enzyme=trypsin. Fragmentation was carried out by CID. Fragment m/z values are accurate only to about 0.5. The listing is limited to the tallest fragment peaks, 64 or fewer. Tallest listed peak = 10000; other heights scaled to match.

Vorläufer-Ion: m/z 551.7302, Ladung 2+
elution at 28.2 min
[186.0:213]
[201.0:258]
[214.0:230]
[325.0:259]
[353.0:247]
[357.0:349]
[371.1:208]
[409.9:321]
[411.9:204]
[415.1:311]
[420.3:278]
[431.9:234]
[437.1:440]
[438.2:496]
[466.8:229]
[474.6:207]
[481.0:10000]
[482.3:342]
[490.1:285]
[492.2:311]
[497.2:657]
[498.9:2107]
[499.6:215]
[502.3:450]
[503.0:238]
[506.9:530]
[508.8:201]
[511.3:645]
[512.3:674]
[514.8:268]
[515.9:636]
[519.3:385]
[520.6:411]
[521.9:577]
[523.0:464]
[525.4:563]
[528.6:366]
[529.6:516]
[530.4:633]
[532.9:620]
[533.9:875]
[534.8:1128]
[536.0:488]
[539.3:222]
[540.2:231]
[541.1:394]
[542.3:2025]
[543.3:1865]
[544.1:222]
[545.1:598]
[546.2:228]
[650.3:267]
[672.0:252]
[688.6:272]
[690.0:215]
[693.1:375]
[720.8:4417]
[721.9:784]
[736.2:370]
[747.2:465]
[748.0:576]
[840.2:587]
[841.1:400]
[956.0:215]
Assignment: DM[Oxidation]FYDGNPK (strong, 90%)
Mods: oxidation on M2
Calculated monoisotopic mass: 1101.4437 Da
Explained intensity: 6%
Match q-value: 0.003
Neutral mass: 1101.446 Da
Order taken from the database: D1-K9
Ions assigned: 542.3 (parent-H2O^2+) | 512.3 (y(5)-H2O)